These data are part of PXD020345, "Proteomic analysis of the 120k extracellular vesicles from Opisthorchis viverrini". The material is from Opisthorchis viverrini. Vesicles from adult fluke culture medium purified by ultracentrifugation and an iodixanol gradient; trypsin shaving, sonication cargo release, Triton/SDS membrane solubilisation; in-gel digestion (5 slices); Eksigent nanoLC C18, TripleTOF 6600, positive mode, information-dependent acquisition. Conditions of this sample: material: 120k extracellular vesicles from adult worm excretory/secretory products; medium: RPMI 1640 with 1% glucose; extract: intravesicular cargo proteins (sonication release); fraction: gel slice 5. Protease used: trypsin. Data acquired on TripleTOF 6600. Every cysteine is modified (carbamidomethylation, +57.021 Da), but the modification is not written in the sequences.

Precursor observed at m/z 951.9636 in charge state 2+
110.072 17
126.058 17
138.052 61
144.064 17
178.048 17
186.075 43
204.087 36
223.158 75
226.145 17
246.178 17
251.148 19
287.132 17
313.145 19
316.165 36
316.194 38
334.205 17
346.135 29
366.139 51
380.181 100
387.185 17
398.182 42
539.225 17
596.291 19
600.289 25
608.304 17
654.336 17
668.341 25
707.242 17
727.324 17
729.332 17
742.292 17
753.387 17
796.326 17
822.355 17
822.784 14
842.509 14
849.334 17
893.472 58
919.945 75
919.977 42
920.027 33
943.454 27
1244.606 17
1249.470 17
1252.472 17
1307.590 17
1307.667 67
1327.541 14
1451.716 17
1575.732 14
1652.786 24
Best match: HIM(ox)PTPESTPQSFTSVK [90%]
Modifications: oxidation on M3 | Molecular formula: C83H131N21O28S | Mass error: -3.5 ppm | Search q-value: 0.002 | Precursor neutral mass: 1901.913 Da | Order not shown by the fragments: H1-I2, P4-T5, P6-E7, S8-T9, P10-Q11, S12-S15, V16-K17
Peak identities: 246.178 -> y2; 668.341 -> y6; 893.472 -> y8; 1307.667 -> y12; 654.336 -> y12++; 753.387 -> y14++; 1652.786 -> y15; 251.148 -> b2; 398.182 -> b3; 596.291 -> b5; 822.355 -> b7; 316.194 -> y3-NH3; 380.181 -> b3-H2O; 1451.716 -> b13-H2O; 223.158 -> a2; 919.977 -> prec-CH4SO++; 943.454 -> prec-NH3++; 110.072 -> immonium H